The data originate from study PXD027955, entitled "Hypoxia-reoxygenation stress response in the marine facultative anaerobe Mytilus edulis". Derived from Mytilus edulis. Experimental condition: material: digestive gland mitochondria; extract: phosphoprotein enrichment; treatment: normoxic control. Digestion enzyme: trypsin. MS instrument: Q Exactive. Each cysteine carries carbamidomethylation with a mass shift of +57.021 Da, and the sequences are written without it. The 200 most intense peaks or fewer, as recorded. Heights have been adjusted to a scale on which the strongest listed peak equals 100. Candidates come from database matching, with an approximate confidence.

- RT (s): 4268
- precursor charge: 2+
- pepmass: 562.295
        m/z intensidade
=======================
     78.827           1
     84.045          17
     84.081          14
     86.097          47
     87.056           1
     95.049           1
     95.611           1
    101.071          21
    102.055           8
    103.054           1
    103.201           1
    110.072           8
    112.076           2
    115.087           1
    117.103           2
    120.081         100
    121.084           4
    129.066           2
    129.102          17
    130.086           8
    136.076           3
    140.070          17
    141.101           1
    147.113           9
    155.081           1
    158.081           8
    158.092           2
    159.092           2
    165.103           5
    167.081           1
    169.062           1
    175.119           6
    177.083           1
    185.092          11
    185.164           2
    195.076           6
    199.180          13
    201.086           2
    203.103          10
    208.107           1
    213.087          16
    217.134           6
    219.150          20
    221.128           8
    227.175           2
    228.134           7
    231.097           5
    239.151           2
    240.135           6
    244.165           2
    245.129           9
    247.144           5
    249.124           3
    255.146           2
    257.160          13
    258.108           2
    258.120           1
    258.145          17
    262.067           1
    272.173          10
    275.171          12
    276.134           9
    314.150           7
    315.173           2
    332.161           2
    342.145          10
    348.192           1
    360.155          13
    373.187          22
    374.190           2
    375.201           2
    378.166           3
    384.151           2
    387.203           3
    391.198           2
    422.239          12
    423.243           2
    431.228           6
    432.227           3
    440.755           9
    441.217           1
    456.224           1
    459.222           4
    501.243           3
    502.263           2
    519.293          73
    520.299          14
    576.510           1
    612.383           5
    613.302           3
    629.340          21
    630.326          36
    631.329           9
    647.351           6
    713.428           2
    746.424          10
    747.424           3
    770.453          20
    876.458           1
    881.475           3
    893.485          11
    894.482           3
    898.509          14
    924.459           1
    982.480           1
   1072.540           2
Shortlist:
1) ETFVQPFQK [99%]
Modified residues: none
Theoretical neutral mass: 1122.5710 Da
Matched intensity: 65%
Backbone bonds with an ion: 7 of 8
Source protein: NADH dehydrogenase [ubiquinone] 1 beta subcomplex subunit 10 (MEDL_31146, A0A8S3SAQ3)
Precursor neutral mass: 1122.575 Da
Peaks accounted for:
- 120.081: imm. F
- 519.293: y4
- 630.326: y5-NH3
- 373.187: int(QPF)
- 101.071: imm. Q
- 219.150: int(FV-CO)
- 129.102: y1-H2O
- 84.045: imm. E-H2O
- 258.145: y2-NH3
- 213.087: b2-H2O
- 84.081: imm. K-NH3
- 520.299: y4 iso1
- 257.160: y2-H2O
- 360.155: b3-H2O
- 275.171: y2
- 422.239: y3
- 893.485: y7
- 203.103: a2
- 746.424: y6
- 245.129: int(PF)
- 147.113: y1
- 276.134: int(FQ)
- 631.329: y5-NH3 iso1
- 102.055: a1
- 130.086: y1-NH3
- 221.128: int(TF-CO)
- 228.134: int(VQ)
- 217.134: int(PF-CO)
- 647.351: y5
- 231.097: b2
- 247.144: int(FV)
- 459.222: b4-H2O
- 121.084: imm. F iso1
- 249.124: int(TF)
- 894.482: y7 iso1
- 501.243: int(QPFQ)
- 747.424: y6 iso1
- 378.166: b3
- 374.190: int(QPF) iso1
- 502.263: y4-NH3
- 375.201: int(FVQ)
- 423.243: y3 iso1
- 876.458: y7-NH3
- 348.192: int(TFV)